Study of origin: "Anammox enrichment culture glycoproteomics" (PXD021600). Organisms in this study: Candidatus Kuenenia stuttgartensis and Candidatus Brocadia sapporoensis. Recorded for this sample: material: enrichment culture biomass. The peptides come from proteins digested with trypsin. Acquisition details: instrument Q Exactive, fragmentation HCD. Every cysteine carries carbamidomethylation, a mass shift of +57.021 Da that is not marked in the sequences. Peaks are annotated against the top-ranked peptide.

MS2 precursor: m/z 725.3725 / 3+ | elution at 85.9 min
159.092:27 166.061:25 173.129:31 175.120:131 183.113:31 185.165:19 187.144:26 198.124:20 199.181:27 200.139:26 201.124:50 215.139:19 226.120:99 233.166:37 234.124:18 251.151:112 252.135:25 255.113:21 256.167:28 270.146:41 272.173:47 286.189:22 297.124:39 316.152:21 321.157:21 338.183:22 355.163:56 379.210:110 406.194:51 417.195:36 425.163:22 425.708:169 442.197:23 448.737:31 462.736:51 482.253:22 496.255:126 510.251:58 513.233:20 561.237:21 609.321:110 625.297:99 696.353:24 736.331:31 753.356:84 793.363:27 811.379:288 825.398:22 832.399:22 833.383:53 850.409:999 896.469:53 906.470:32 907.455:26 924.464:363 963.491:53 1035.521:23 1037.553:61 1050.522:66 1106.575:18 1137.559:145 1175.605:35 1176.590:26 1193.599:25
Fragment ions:
- 175.120: y1 +R
- 338.183: y2 +Y
- 496.255: y4 +SA
- 625.297: y5 +E
- 753.356: y6 +Q
- 850.409: y7 +P
- 425.708: y7(2+)
- 963.491: y8 +L
- 482.253: y8(2+)
- 1050.522: y9 +S
- 1137.559: y10 +S
- 251.151: b2 +LH
- 379.210: b3 +Q
- 510.251: b4 +M
- 609.321: b5 +V
- 696.353: b6 +S
- 811.379: b7 +D
- 406.194: b7(2+)
- 924.464: b8 +L
- 462.736: b8(2+)
- 1037.553: b9 +I
- 321.157: y2-NH3
- 736.331: y6-NH3
- 832.399: y7-H2O
- 833.383: y7-NH3
- 417.195: y7-NH3(2+)
- 793.363: b7-H2O
- 1106.575: b10-H2O
- 1193.599: b11-H2O
- 896.469: a8
- 173.129: IS-CO internal
- 183.113: IS-H2O internal
- 198.124: PQ-CO internal
- 201.124: IS internal
- 226.120: PQ internal
- 316.152: SDL internal
- 355.163: PQE internal
- 442.197: PQES internal
- 513.233: PQESA internal
Potential peptides:
#1 LHQMVSDLISSLPQESAYR (almost certain, 99%)
PTMs: none
Formula: C94H152N26O31S
Theoretical neutral mass: 2173.0838 Da
Mass error: +5.5 ppm
Intensity explained: 85%
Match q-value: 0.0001
Source protein: ATP synthase gamma chain (atpG, A0A6G7GQ44)
Species: Kuenenia stuttgartiensis
Residues whose order the peaks leave open: L1-H2, S16-A17